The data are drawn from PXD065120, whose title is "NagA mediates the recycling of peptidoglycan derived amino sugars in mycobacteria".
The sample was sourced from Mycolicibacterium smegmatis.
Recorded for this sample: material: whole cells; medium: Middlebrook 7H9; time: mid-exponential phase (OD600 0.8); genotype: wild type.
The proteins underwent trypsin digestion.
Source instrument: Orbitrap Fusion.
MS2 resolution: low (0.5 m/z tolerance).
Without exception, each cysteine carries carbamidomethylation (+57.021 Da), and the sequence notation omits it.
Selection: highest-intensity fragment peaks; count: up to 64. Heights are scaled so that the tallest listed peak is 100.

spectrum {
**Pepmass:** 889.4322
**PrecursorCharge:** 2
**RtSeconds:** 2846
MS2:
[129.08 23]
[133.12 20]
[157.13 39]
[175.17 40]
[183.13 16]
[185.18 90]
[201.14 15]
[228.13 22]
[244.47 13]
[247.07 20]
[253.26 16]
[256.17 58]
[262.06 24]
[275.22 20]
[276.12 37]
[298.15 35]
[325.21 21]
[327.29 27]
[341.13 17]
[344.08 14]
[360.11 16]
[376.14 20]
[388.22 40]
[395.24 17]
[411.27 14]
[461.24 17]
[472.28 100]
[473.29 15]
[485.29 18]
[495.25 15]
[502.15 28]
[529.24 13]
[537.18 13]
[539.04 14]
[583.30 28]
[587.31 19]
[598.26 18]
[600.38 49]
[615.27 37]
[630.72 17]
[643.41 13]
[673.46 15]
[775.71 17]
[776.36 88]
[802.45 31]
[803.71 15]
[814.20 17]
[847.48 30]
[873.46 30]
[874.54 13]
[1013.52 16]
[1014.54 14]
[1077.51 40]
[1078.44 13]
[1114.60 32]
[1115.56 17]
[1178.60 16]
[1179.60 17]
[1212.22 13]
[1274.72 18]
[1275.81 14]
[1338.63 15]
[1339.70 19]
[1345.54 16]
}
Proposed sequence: IALAACTGM[+15.9949]ASDQPLSR (prob. 0.99)
Molecular formula: C72H124N22O26S2; Calculated mass: 1776.8499 Da; Precursor error: -0.0 ppm; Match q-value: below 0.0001; From protein: OsmC-like protein (MSMEG_2421, A0QV23); Protein positions: 43-59; Residues whose order the peaks leave open: I1-A2, G8-M9, S11-Q13, P14-L15
Explained peaks: 157.13 is a2 or y1-H2O, 175.17 is y1, 185.18 is b2, 262.06 is y2, 298.15 is b3, 472.28 is y4, 473.29 is y4 13C, 583.30 is y5-NH3 or b6-NH3, 600.38 is y5 or b6, 673.46 is a7, 802.45 is y7, 873.46 is y8, 874.54 is y8 13C, 1077.51 is y10, 1078.44 is y10 13C, 1178.60 is y11, 1338.63 is y12